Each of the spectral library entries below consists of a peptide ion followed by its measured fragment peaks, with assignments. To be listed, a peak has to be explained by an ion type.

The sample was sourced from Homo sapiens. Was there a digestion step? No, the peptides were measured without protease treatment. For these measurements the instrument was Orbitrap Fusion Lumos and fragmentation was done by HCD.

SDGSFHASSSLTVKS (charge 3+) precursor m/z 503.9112
[120.081,178] = immonium F
[175.071,865] = a2
[203.066,789] = b2
[217.118,76] = y2-NH3
[228.170,226] = int(VK)
[234.144,761] = y2
[260.087,89] = b3
[333.213,140] = y3
[429.187,125] = int(GSFH)
[434.260,276] = y4
[508.771,333] = y10++
[547.347,94] = y5
[582.306,104] = y11++
[625.821,114] = y12++
[645.326,206] = y13-H2O++
[654.332,999] = y13++
[702.283,91] = b7
[702.840,156] = b14++
[711.846,420] = y14++
[721.408,110] = y7
[808.441,256] = y8
[858.338,87] = b9-H2O
[879.476,374] = y9
[945.367,172] = b10-H2O
[963.379,82] = b10
[1016.537,99] = y10
[1159.501,81] = b12-H2O
Estimated confidence: confident

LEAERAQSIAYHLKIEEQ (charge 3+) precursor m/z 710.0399
[130.049,361] = y1-NH3
[136.075,999] = immonium Y
[147.076,689] = y1
[215.138,396] = a2
[685.346,492] = b12++
[704.035,502] = p-H2O+++
[741.887,412] = b13++
[759.428,375] = y6
[805.936,387] = b14++
[885.445,412] = b8
[896.481,201] = y7
[927.001,363] = b16++
[927.503,714] = b16++ 13C
[943.491,374] = y16++
[991.519,910] = b17++
[1069.558,386] = b10
[1070.564,390] = b10 13C
[1232.627,641] = b11
Estimated confidence: confident